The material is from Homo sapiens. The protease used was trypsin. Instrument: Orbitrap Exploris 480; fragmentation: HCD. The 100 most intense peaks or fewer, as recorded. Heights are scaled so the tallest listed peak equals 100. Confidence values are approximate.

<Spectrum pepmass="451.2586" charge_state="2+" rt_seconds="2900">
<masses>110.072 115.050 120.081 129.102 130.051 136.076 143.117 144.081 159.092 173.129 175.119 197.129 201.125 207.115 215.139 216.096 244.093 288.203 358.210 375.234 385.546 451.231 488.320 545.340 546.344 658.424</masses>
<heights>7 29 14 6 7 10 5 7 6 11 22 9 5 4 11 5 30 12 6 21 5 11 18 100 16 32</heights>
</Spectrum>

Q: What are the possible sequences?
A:
1. GGELGISLR: very high

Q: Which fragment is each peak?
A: 545.340 = y5, 658.424 = y6, 244.093 = b3, 115.050 = b2, 175.119 = y1, 375.234 = y3, 488.320 = y4, 546.344 = y5 M+1, 288.203 = y2, 173.129 = int. IS-CO, 358.210 = y3-NH3, 216.096 = a3, 201.125 = int. IS

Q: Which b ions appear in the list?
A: b2 and b3.

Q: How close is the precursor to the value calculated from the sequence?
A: That is an error of -0.3 ppm, since the calculated m/z is 451.2587.